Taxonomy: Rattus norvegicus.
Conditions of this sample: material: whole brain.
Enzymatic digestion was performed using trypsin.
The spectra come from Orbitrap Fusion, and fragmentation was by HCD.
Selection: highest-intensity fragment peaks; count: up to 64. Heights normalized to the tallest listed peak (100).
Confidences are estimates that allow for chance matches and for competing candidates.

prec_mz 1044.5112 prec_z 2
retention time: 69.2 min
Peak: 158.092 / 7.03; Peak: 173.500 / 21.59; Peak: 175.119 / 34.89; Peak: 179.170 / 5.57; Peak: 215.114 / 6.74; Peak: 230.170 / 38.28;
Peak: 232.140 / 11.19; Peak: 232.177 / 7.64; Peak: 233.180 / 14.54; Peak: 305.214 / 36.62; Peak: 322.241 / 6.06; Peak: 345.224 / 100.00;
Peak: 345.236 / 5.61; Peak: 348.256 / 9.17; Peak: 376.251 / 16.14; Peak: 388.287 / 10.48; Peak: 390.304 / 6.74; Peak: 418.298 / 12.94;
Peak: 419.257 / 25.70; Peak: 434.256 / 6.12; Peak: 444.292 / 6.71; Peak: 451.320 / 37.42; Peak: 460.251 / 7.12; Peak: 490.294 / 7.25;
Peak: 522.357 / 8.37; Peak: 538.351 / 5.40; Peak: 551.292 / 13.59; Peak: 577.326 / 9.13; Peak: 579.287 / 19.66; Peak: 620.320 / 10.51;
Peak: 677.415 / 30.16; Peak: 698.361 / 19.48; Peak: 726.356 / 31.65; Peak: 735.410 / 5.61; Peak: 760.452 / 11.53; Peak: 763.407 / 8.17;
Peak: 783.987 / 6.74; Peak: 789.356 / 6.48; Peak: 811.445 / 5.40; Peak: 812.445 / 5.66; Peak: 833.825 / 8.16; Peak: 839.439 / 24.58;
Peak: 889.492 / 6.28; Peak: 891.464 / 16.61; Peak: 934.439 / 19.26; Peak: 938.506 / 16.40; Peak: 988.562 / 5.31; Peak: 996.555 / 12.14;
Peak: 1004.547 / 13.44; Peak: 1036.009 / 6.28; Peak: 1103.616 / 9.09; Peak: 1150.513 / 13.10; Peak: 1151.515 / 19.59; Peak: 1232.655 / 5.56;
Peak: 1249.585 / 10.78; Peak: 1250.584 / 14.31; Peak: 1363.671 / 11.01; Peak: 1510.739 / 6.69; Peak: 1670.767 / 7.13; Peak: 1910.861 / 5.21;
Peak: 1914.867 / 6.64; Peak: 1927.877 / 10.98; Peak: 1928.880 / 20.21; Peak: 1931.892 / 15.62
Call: [TMTpro]-NC[Carbamidomethyl]FIVSEGANTMDIGR
Assignment confidence: 99%
Molecular formula: C81[13C]7H143N23[15N]2O29S2; Theoretical neutral mass: 2087.0101 Da; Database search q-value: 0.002; From protein: 2-hydroxyacyl-CoA lyase 1 (Hacl1, Q8CHM7); Organism: Rattus norvegicus; Precursor neutral mass: 2087.008 Da; Order taken from the database: S6-E7, G8-M12
Ions assigned: 158.09 = y(1)-NH3, 175.12 = y(1), 215.11 = y(2)-NH3, 232.14 = y(2), 305.21 = whole tag, 345.22 = y(3), 419.26 = b(1), 460.25 = y(4), 551.29 = a(2), 579.29 = b(2), 698.36 = a(3), 726.36 = b(3), 789.36 = y(7)-NH3, 811.45 = a(4), 812.45 = a(4) isotope, 839.44 = b(4), 934.44 = y(9), 938.51 = b(5), 1150.51 = y(11), 1249.59 = y(12), 1250.58 = y(12) isotope